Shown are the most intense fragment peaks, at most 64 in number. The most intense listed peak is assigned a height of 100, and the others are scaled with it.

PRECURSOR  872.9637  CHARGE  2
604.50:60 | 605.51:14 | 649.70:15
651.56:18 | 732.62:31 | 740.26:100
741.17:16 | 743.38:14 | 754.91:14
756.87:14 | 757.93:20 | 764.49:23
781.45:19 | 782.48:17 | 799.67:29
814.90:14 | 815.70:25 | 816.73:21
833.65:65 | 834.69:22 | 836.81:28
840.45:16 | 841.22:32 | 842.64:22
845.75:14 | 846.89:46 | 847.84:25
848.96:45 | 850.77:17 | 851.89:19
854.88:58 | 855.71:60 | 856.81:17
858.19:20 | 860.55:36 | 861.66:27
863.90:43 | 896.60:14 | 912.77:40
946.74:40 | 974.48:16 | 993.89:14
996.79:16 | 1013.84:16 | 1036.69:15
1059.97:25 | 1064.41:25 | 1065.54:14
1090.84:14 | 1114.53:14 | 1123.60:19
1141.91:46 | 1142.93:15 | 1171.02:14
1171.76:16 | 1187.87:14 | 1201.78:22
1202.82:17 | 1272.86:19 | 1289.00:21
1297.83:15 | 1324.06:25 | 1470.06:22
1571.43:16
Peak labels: y5 (604.50), y5 M+1 (605.51), y6 (732.62), b8 (799.67), y7-H2O (815.70), y7 (833.65), y7 M+1 (834.69), precursor-H2O^2+ (863.90), b9 (912.77), y8 (946.74), b10-NH3 (996.79), b10 (1013.84), y9 (1059.97), b11 (1141.91), b11 M+1 (1142.93), y10 (1187.87), y11 (1289.00), b14 (1470.06)
Sequence: NAAEATQLITQSLQTR
Posterior probability: 99%
Calculated monoisotopic mass: 1743.9115 Da
Matched intensity: 34%
Precursor neutral mass: 1743.913 Da
Order not shown by the fragments: N1-A5, S12-Q14, T15-R16

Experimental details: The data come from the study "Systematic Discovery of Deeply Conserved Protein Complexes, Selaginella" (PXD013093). The sample was taken from Selaginella moellendorffii. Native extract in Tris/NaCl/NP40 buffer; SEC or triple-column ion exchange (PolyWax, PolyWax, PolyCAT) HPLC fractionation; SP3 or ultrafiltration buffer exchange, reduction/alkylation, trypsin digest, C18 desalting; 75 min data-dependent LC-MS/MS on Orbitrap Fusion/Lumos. Conditions of this sample: run type: fraction series; material: green tissue; extract: native protein extract, size exclusion chromatography; fraction: SEC fraction 04. Enzymatic digestion was performed using trypsin. Acquired on Orbitrap Fusion Lumos. MS2 resolution: low (0.5 m/z tolerance).